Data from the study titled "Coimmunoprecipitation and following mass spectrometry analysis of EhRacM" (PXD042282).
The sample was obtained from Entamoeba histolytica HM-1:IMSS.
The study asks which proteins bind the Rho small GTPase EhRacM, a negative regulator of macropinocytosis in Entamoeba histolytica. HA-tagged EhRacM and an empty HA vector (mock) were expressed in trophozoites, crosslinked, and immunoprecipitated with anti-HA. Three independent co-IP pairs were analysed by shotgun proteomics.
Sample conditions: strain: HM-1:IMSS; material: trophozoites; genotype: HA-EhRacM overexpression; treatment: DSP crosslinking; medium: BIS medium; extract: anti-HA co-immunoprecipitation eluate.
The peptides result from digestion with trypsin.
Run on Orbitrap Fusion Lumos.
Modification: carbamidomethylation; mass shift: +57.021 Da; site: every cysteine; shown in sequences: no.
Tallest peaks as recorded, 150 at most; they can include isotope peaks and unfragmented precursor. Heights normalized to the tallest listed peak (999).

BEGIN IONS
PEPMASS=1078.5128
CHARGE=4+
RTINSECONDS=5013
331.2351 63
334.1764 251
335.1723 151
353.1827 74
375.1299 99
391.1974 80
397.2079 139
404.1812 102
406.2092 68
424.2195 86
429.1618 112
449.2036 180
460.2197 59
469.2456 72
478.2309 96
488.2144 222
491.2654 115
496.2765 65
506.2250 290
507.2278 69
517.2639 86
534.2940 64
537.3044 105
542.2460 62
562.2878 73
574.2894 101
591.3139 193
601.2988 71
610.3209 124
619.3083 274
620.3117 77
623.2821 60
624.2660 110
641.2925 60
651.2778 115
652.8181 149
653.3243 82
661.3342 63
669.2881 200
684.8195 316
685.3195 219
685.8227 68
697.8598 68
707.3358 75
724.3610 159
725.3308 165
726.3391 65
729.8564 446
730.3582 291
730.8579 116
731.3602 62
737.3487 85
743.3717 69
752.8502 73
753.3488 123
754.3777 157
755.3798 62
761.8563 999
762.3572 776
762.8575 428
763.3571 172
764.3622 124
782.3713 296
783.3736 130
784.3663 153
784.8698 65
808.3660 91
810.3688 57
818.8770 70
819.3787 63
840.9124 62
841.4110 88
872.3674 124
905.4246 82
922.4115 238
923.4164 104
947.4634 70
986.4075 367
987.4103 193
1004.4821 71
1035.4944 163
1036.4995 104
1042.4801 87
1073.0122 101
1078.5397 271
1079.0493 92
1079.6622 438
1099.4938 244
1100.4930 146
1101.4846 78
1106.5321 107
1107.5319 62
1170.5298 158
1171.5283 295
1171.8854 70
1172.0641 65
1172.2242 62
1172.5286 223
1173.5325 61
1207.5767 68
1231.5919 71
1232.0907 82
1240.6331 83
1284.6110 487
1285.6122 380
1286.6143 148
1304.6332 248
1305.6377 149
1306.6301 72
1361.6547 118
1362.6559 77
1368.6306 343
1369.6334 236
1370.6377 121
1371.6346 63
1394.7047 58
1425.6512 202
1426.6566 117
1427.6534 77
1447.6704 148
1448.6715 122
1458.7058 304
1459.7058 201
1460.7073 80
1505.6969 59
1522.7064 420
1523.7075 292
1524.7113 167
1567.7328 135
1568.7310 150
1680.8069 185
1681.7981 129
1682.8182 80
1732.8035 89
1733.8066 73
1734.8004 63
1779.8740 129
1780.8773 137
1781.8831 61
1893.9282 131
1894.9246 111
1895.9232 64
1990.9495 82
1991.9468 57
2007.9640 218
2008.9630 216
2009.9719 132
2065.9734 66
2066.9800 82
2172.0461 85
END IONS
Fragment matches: y3 = 331.2351 | y4 = 491.2654 | y6 = 725.3308 | y7 = 872.3674 | y8 = 986.4075 | y9 = 1099.4938 | y10 = 1170.5298 | y12 = 1368.6306 | y12²⁺ = 684.8195 | y13 = 1425.6512 | y14 = 1522.7064 | y14²⁺ = 761.8563 | y15²⁺ = 818.8770 | y30³⁺ = 1106.5321 | b3 = 334.1764 | b4 = 391.1974 | b5 = 506.2250 | b6 = 619.3083 | b7 = 782.3713 | b18 = 2065.9734 | b22²⁺ = 1231.5919 | y6-CH4SO = 661.3342 | y7-CH4SO = 808.3660 | y8-CH4SO = 922.4115 | y9-CH4SO = 1035.4944 | y11-CH4SO = 1207.5767 | y12-CH4SO = 1304.6332 | y12-CH4SO²⁺ = 652.8181 | y13-CH4SO = 1361.6547 | y14-CH4SO = 1458.7058 | y14-CH4SO²⁺ = 729.8564 | y14-H2O²⁺ = 752.8502 | y14-NH3²⁺ = 753.3488 | y15-NH3²⁺ = 810.3688 | b5-H2O = 488.2144 | b6-H2O = 601.2988 | b19-H2O²⁺ = 1073.0122 | a5 = 478.2309 | a6 = 591.3139 | a7 = 754.3777 | internal-PGPT = 353.1827 | internal-ELPG = 397.2079 | internal-PGPTA = 424.2195 | internal-PDTD = 429.1618 | internal-YIGD = 449.2036 | internal-PGELV = 496.2765 | internal-PGPTAL = 537.3044 | internal-PDTDL = 542.2460 | internal-PGELVN = 610.3209 | b5 M+1 = 507.2278 | b6 M+1 = 620.3117 | y12-CH4SO²⁺ M+1 = 653.3243 | y12²⁺ M+1 = 685.3195 | y12²⁺ M+2 = 685.8227 | y6 M+1 = 726.3391 | y14-CH4SO²⁺ M+1 = 730.3582 | y14-CH4SO²⁺ M+2 = 730.8579 | y14-CH4SO²⁺ M+3 = 731.3602 | a7 M+1 = 755.3798 | y14²⁺ M+1 = 762.3572 | y14²⁺ M+2 = 762.8575 | y14²⁺ M+3 = 763.3571 | b7 M+1 = 783.3736 | y15²⁺ M+1 = 819.3787 | y8-CH4SO M+1 = 923.4164 | y8 M+1 = 987.4103 | y9-CH4SO M+1 = 1036.4995 | y9 M+1 = 1100.4930 | b22²⁺ M+1 = 1232.0907 | y12-CH4SO M+1 = 1305.6377 | y12-CH4SO M+2 = 1306.6301 | y13-CH4SO M+1 = 1362.6559 | y12 M+1 = 1369.6334 | y12 M+2 = 1370.6377 | y12 M+3 = 1371.6346 | y13 M+1 = 1426.6566 | y13 M+2 = 1427.6534 | y14-CH4SO M+1 = 1459.7058 | y14-CH4SO M+2 = 1460.7073 | y14 M+1 = 1523.7075 | y14 M+2 = 1524.7113 | b18 M+1 = 2066.9800
Suggested sequence: GYIGDLYPDTDLSYIHELPGELVNNPGPTALNM(ox)SM(ox)CALK
Reliability: secure
Elemental formula: C189H292N46O63S3; Intensity explained: 63%; Cleavages seen: 19 of 38; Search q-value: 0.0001; Protein: Glycosyltransferase, putative (EHI_085980, C4M353); Taxon: Entamoeba histolytica